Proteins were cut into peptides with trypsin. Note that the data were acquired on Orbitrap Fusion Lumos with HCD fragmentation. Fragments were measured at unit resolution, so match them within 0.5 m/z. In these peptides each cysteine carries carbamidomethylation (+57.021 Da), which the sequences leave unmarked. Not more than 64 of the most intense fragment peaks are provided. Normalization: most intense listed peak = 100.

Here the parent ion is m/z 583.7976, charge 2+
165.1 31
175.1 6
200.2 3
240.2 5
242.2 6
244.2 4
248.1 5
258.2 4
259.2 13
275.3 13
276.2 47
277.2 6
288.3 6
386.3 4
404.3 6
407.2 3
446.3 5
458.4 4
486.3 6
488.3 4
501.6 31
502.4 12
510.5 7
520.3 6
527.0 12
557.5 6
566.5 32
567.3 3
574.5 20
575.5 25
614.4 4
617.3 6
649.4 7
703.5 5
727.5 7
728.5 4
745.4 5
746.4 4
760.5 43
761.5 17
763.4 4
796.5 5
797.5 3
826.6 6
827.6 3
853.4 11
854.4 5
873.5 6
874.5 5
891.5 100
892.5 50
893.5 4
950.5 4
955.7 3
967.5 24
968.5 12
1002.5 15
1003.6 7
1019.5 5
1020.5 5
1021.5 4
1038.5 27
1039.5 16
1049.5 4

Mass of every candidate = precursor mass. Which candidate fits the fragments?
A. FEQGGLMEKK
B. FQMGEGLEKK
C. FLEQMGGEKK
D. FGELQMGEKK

Answer: B

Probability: 99%
Fragment annotation: b2-NH3 at 259.2; y2 at 275.3; b2 at 276.2; y3-H2O at 386.3; y3 at 404.3; b3 at 407.2; y9^2+ at 510.5; y5 at 574.5; y6 at 703.5; b7-H2O at 745.4; y7 at 760.5; y7 isotope at 761.5; b7 at 763.4; y8-H2O at 873.5; y8 at 891.5; b9-H2O or y9-NH3 at 1002.5; b9 at 1020.5; b9 isotope at 1021.5